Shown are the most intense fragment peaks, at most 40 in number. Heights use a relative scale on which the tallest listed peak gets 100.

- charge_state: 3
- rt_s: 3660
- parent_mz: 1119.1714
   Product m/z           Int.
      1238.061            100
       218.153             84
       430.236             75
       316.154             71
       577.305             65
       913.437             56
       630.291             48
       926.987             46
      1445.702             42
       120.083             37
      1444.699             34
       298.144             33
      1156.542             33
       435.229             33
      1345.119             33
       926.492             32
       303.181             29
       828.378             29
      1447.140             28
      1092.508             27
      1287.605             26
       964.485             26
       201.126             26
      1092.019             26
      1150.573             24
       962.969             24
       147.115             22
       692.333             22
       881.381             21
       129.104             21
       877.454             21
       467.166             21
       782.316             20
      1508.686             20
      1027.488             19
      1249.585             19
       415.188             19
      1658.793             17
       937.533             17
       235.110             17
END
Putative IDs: {"ISDFGM[+15.9949]DVYEEEVGLFNEDWSGKDFPDAK": 0.99}
Mods: oxidation on M6
Chemical formula: C150H211N33O53S
Precursor error: +11.1 ppm
Explained intensity: 73%
Backbone bonds with an ion: 21 of 28
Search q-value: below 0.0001
Observed mass: 3354.492 Da
Residues whose order the peaks leave open: I1-S2, G5-M6, G14-L15, N17-D19, G22-K23, P26-D27
Peak labels: 120.08 imm. F; 129.10 y1-H2O+; 147.12 y1+; 201.13 b2+; 218.15 y2+; 298.14 b3-H2O+; 316.15 b3+; 415.19 internal EEVG; 430.24 y4+; 467.17 internal DFGM[+15.9949]; 577.31 y5+; 692.33 y6+; 782.32 b7+; 828.38 y14++; 877.45 y8+; 881.38 b8+; 913.44 y16++; 962.97 y17++; 964.49 y9+; 1027.49 y18++; 1092.02 y19++; 1150.57 y10+; 1156.54 y20++; 1238.06 y21++; 1287.61 y22++; 1345.12 y23++; 1447.14 y25++; 1508.69 y13+

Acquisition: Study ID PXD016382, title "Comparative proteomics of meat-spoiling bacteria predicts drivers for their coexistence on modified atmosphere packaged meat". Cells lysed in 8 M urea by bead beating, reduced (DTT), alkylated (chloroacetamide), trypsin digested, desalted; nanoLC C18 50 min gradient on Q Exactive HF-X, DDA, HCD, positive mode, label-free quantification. Experimental condition: material: bacterial cells; medium: meat simulation medium; time: exponential growth phase. The peptides result from digestion with trypsin. The instrument in this experiment was Q Exactive HF-X; ions were fragmented by HCD.